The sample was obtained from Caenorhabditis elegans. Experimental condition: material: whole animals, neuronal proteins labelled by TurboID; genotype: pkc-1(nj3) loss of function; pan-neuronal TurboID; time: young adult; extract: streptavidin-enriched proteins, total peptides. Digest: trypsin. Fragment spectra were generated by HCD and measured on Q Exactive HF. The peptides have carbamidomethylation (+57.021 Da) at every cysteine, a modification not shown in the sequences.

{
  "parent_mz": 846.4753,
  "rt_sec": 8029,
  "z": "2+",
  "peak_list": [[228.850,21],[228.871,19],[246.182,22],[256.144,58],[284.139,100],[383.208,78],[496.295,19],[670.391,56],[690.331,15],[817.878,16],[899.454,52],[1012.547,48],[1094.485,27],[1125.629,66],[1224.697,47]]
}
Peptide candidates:
1) ALPWVLLNDGPGNVVK [high]
Modifications: none
Calculated mass: 1690.9406 Da
Precursor mass error: -2.7 ppm
Protein match: Apyrase apy-1 (apy-1, Q19202)
Order not fixed by the main ion series: A1-W4, N8-D9, G10-V14, V15-K16
Assigned peaks:
- y2+, 246.182
- internal PW-CO, 256.144
- internal PW, 284.139
- internal PWV, 383.208
- internal LPWV, 496.295
- y7+, 670.391
- y9+, 899.454
- y10+, 1012.547
- y11+, 1125.629
- y12+, 1224.697